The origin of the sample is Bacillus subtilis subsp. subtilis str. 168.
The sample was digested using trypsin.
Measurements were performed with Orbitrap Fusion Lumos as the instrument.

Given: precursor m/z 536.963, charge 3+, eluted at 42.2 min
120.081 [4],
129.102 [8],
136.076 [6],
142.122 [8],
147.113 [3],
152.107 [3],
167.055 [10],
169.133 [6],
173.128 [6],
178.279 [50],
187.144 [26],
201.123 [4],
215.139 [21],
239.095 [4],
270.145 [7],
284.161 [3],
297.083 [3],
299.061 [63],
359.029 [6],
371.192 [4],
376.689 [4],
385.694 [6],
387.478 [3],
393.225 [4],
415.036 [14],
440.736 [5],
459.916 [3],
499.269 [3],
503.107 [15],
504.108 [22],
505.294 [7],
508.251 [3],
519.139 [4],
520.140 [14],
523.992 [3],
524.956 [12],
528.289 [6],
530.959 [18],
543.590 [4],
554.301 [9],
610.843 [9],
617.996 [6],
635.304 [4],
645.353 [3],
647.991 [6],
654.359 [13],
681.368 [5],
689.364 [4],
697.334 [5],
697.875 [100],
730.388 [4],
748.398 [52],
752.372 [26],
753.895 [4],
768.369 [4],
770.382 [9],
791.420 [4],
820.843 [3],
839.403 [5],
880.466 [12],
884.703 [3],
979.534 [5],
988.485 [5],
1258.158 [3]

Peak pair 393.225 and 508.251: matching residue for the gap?
The residue matching the gap of 115.026 is aspartate (D), residue mass 115.027.

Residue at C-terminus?
R, that is, arginine.

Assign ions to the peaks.
393.23 is y3, 508.25 is y4, 752.37 is y6, 376.69 is y6^2, 880.47 is y7, 440.74 is y7^2, 979.53 is y8, 554.30 is y9^2, 610.84 is y10^2, 654.36 is y11^2, 697.88 is y12^2, 748.40 is y13^2, 499.27 is y13^3, 215.14 is b2, 645.35 is y11-H2O^2, 689.36 is y12-NH3^2, 284.16 is b3-H2O, 371.19 is b4-H2O, 187.14 is a2, 530.96 is parent-H2O^3, 173.13 is SL-CO internal, 201.12 is SL internal, 120.08 is immonium F

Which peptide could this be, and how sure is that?
LTSSLQVKPFDFAR
Probability correct: 0.99